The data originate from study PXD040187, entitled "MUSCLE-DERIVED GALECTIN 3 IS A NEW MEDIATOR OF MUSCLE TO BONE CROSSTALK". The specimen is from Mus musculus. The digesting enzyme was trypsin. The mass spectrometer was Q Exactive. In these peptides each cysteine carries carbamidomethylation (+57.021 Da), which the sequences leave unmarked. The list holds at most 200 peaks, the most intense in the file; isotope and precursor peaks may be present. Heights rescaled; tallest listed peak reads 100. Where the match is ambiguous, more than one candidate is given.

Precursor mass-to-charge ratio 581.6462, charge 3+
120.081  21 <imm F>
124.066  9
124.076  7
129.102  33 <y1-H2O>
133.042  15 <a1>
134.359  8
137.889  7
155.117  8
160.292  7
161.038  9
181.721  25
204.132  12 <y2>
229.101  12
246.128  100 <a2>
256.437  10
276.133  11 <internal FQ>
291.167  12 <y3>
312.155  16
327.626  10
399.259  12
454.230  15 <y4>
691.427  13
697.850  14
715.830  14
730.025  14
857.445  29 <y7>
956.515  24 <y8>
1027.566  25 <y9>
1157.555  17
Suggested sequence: CIESLIAVFQKYSGK, probability 90%
Intensity explained: 58%
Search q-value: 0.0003
Order not shown by the fragments: C1-I6, F9-K11, G14-K15